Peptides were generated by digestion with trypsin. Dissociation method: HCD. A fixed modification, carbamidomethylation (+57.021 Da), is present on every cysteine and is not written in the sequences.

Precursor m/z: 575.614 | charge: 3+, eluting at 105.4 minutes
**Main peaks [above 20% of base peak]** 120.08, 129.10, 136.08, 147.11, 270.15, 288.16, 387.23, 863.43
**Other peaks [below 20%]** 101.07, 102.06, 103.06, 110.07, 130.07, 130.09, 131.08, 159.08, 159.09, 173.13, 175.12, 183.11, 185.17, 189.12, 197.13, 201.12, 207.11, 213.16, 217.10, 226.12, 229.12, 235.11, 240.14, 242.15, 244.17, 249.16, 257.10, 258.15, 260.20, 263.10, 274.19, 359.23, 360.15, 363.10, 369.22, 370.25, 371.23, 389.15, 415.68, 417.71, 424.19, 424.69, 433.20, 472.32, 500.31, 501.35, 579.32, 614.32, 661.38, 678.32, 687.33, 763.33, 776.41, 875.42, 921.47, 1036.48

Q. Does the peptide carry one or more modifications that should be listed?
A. Reportable modification: yes; deamidation on N9.

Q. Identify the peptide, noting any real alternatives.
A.
1. FDEKENVSN[+0.9840]CIQLK (0.99)

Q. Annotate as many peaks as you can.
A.
m/z 101.07: imm(Q)
m/z 102.06: imm(E)
m/z 120.08: imm(F)
m/z 129.10: y1-H2O
m/z 130.09: y1-NH3
m/z 147.11: y1
m/z 235.11: a2
m/z 260.20: y2
m/z 263.10: b2
m/z 363.10: int(SN[+0.9840]C)
m/z 370.25: y3-H2O
m/z 371.23: y3-NH3
m/z 389.15: int(N[+0.9840]CI)
m/z 501.35: y4
m/z 661.38: y5
m/z 763.33: b6
m/z 776.41: y6
m/z 863.43: y7

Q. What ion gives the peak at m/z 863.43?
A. You are looking at y7 at m/z 863.43, which corresponds to the last 7 residues (SNCIQLK), charge 1+.

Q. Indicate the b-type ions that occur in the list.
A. b2 and b6.

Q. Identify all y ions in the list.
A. y1, y2, y4, y5, y6 and y7.